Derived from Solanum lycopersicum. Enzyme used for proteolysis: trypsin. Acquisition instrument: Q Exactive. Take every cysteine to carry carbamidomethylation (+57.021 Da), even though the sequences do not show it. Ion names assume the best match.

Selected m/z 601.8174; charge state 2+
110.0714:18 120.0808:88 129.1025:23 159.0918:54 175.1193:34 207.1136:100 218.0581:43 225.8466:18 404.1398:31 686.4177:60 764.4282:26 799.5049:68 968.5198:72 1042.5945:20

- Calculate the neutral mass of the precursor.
  1201.620 Da, calculated as (m/z − 1.00728) × 2.

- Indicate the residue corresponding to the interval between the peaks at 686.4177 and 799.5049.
  The two peaks differ by 113.0872; this matches leucine or isoleucine (L/I), residue mass 113.0841.

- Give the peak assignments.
  y1 +R = 175.1193 | y6 = 686.4177 | y7 +L = 799.5049 | y9 +GW = 1042.5945 | b2 +CG = 218.0581 | b3 +W = 404.1398 | Imm-W = 159.0918

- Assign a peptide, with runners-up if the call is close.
  1. CGWLDIVALR	0.90